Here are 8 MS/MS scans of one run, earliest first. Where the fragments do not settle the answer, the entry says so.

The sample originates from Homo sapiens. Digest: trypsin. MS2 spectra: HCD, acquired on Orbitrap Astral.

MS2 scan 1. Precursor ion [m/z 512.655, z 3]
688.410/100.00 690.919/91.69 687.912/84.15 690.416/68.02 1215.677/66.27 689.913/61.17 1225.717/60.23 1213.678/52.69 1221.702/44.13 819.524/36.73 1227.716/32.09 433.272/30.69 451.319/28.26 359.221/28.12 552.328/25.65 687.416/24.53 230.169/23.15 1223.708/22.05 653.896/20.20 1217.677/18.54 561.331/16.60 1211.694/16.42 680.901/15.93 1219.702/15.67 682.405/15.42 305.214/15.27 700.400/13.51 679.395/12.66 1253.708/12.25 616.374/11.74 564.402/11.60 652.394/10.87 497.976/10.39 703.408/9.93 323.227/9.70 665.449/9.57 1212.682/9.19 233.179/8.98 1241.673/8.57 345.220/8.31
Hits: {"(+304.21)-QQRPGTIK(+304.21)": "firm"}
Calculated monoisotopic mass: 1534.9441 Da
Share of listed intensity explained: 16%
Cleavages seen: 6 of 7
Marked peaks:
- 819.524: y5
- 433.272: b1
- 451.319: y1
- 359.221: b3^2
- 561.331: b2
- 305.214: whole tag
- 700.400: b3-NH3
- 564.402: y2
- 665.449: y3

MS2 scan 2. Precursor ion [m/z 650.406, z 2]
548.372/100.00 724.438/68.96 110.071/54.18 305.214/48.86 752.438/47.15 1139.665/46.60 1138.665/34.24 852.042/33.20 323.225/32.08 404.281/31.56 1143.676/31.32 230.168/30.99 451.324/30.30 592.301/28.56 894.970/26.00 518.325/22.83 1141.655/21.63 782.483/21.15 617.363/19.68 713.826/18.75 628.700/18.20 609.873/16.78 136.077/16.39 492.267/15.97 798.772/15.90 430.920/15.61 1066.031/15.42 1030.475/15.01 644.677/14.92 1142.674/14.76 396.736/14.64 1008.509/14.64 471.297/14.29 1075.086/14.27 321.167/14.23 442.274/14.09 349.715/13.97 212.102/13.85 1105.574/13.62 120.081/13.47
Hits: {"(+304.21)-VGGPHPK(+304.21)": "good"}
Calculated monoisotopic mass: 1298.7956 Da
Share of listed intensity explained: 42%
Cleavages seen: 4 of 6
Marked peaks:
- 548.372: y2
- 724.438: a5
- 110.071: imm. H
- 305.214: whole tag
- 752.438: b5
- 404.281: b1
- 451.324: y1
- 518.325: b3
- 782.483: y4
- 212.102: GGP internal

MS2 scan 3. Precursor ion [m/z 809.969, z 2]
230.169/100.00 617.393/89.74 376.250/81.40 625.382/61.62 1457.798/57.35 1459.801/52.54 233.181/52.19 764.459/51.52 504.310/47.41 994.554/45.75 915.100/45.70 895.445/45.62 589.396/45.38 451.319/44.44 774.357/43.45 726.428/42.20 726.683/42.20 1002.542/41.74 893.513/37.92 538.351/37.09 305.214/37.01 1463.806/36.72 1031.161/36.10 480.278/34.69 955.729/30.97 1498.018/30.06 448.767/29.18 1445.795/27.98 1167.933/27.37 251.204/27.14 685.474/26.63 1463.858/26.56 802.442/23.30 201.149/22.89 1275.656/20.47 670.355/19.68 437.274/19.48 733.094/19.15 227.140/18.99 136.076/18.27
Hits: {"(+304.21)-AQLFETSSK(+304.21)": "firm"}
Calculated monoisotopic mass: 1617.9223 Da
Share of listed intensity explained: 39%
Cleavages seen: 8 of 8
Marked peaks:
- 617.393: b3
- 376.250: b1
- 625.382: y3
- 764.459: b4
- 504.310: b2
- 994.554: b6
- 589.396: a3
- 451.319: y1
- 726.428: y4
- 1002.542: y6
- 538.351: y2
- 305.214: whole tag

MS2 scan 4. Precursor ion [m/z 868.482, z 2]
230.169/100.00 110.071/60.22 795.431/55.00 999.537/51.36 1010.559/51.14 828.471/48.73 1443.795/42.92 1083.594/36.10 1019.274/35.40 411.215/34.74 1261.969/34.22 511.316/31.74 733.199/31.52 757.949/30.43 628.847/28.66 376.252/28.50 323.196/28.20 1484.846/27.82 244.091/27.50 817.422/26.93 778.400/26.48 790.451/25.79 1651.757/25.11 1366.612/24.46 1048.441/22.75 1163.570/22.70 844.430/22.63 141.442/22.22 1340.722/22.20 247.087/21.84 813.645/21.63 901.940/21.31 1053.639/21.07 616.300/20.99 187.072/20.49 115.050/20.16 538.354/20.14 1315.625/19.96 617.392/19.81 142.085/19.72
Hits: {"(+304.21)-SFQQLTM(+15.99)EK(+304.21)": "tentative"}
Marked peaks:
- 795.431: b4
- 511.316: a2
- 778.400: b4-NH3

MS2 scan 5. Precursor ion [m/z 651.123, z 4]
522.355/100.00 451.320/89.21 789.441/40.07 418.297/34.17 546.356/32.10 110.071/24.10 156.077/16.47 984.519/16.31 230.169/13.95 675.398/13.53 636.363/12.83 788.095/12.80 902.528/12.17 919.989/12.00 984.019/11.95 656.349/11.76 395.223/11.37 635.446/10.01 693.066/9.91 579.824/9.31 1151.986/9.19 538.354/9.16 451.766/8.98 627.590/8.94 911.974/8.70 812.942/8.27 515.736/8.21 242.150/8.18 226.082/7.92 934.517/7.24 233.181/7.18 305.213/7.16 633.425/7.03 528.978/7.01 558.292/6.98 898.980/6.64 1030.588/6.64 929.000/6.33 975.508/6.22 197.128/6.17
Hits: {"(+304.21)-LQENLQQLQHSTNQLAK(+304.21)": "firm"}
Calculated monoisotopic mass: 2600.4531 Da
Share of listed intensity explained: 66%
Cleavages seen: 10 of 16
Marked peaks:
- 522.355: y2
- 451.320: y1
- 789.441: b4
- 418.297: b1
- 546.356: b2
- 110.071: imm. H
- 984.519: b14^2 iso1
- 675.398: b3
- 902.528: b5
- 919.989: b13^2
- 984.019: b14^2
- 635.446: y3
- 242.150: LQ internal
- 305.213: whole tag
- 1030.588: b6
- 975.508: b14-NH3^2

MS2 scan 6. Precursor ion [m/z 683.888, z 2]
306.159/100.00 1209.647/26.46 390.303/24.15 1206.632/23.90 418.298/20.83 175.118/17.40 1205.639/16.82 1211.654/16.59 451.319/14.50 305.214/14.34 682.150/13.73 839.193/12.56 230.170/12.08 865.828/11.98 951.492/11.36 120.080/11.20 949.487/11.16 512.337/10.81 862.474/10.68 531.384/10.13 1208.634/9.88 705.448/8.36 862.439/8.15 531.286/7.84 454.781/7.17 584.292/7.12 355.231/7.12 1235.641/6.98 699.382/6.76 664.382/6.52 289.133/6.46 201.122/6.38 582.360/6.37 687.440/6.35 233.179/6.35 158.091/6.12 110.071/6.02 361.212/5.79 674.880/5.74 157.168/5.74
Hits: {"(+304.21)-ILSSIQDMR": "firm"}
Calculated monoisotopic mass: 1365.7611 Da
Share of listed intensity explained: 45%
Cleavages seen: 5 of 8
Marked peaks:
- 306.159: y2
- 390.303: a1
- 418.298: b1
- 175.118: y1
- 305.214: whole tag
- 949.487: y8
- 531.384: b2
- 705.448: b4
- 289.133: y2-NH3
- 201.122: LS internal
- 687.440: b4-H2O
- 158.091: y1-NH3
- 674.880: precursor-H2O^2

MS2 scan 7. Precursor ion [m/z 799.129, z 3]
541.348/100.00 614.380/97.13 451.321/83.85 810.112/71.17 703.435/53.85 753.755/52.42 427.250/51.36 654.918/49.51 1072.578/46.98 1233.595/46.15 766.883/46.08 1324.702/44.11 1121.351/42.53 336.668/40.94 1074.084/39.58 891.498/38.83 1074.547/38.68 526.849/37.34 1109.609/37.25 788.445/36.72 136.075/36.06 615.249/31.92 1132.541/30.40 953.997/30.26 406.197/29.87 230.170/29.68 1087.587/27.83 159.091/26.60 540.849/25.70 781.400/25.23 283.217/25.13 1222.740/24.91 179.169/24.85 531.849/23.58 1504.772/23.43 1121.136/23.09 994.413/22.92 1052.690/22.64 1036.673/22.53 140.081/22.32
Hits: {"(+304.21)-IK(+304.21)TEPLDFNDYK(+304.21)": "good"}
Calculated monoisotopic mass: 2394.3616 Da
Share of listed intensity explained: 23%
Cleavages seen: 4 of 11
Marked peaks:
- 614.380: y2
- 451.321: y1
- 703.435: b7^2
- 891.498: b10^2
- 136.075: imm. Y
- 540.849: b4^2
- 531.849: b4-H2O^2

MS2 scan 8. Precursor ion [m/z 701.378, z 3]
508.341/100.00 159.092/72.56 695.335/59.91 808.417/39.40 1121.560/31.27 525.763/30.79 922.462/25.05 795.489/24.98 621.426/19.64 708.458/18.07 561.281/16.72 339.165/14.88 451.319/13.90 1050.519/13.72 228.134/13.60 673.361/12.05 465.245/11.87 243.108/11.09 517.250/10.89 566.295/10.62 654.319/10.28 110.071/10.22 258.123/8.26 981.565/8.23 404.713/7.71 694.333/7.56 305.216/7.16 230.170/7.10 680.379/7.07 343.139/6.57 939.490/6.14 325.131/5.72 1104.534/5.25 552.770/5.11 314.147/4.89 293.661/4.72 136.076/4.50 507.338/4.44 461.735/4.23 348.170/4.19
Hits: {"(+304.21)-C(+57.02)TELNQAWSSLGK(+304.21)": "firm"}
Calculated monoisotopic mass: 2101.1123 Da
Share of listed intensity explained: 73%
Cleavages seen: 12 of 12
Marked peaks:
- 508.341: y2
- 159.092: imm. W
- 695.335: b3
- 808.417: b4
- 1121.560: b7
- 922.462: b5
- 795.489: y5
- 621.426: y3
- 708.458: y4
- 451.319: y1
- 1050.519: b6
- 228.134: LN internal
- 465.245: b1
- 243.108: NQ internal
- 566.295: b2
- 258.123: AW internal
- 981.565: y6
- 305.216: whole tag
- 1104.534: b7-NH3
- 314.147: NQA internal